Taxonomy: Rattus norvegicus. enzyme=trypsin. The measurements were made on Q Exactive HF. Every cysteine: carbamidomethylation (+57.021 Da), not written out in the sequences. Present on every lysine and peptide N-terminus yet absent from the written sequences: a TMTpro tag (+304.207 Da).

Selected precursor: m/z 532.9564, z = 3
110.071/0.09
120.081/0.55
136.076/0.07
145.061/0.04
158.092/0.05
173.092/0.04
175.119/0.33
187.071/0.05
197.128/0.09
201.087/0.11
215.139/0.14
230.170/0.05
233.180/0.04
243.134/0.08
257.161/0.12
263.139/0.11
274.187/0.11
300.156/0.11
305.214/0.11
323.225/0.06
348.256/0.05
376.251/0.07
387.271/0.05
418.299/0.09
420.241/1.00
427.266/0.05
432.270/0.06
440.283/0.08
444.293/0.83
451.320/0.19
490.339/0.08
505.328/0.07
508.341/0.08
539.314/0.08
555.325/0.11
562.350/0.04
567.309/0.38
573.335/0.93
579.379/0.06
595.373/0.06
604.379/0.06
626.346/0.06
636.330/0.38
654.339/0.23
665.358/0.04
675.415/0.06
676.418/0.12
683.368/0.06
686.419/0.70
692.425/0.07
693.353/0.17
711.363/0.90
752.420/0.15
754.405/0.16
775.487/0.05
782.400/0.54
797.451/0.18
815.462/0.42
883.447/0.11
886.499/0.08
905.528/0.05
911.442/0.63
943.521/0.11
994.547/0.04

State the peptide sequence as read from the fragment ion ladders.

The 3+ precursor ion, m/z 532.9564, has neutral mass 1595.847 Da.

Series: y; read from: C-terminus; start: water plus a proton (19.018):
y1 175.119: +156.101 = R
y2 274.187: +99.068 = V
y3 387.271: +113.084 = L/I
y4 444.293: +57.022 = G
y5 573.335: +129.042 = E
y6 686.419: +113.084 = L/I
y7 815.462: +129.043 = E
y8 886.499: +71.037 = A
y9 943.521: +57.022 = G
Subtracting the last y ion from MH+: 653.33 = a gap that may be W + Y, after taking off the terminal +304.21 (this step gives no order)

Stepping through the b ions from the N-terminus, beginning from a proton (1.007):
b1 420.241: +419.234 = tentatively D, after taking off the terminal +304.21
b2 567.309: +147.068 = F
b3 654.339: +87.030 = S
b4 711.363: +57.024 = G
b5 782.400: +71.037 = A
b6 911.442: +129.042 = E

Together the steps give <gap 419.234>FSGAELEGLVR, with each open stretch written as its mass. Leu and Ile weigh the same, so both are written L.

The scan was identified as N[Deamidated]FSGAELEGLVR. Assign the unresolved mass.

419.234 = [TMTpro]-N[Deamidated] (calculated 419.234)
The peptide's calculated mass is 1595.848 Da.

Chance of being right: 0.99
Annotated peaks: immonium F 120.081, int(SG) 145.061, y_1-NH3 158.092, int(AE-CO) 173.092, y_1 175.119, int(EG) 187.071, int(AE) 201.087, int(EL-CO) 215.139, int(EL) 243.134, y_2-NH3 257.161, y_2 274.187, int(LEG) 300.156, cleaved tag 305.214, y_3 387.271, b_1 420.241, y_4-NH3 427.266, y_4 444.293, a_2 539.314, y_5-H2O 555.325, b_2 567.309, y_5 573.335, a_3 626.346, b_3-H2O 636.330, b_3 654.339, a_4 683.368, y_6 686.419, b_4-H2O 693.353, b_4 711.363, a_5 754.405, b_5 782.400, y_7-H2O 797.451, y_7 815.462, a_6 883.447, y_8 886.499, b_6 911.442, y_9 943.521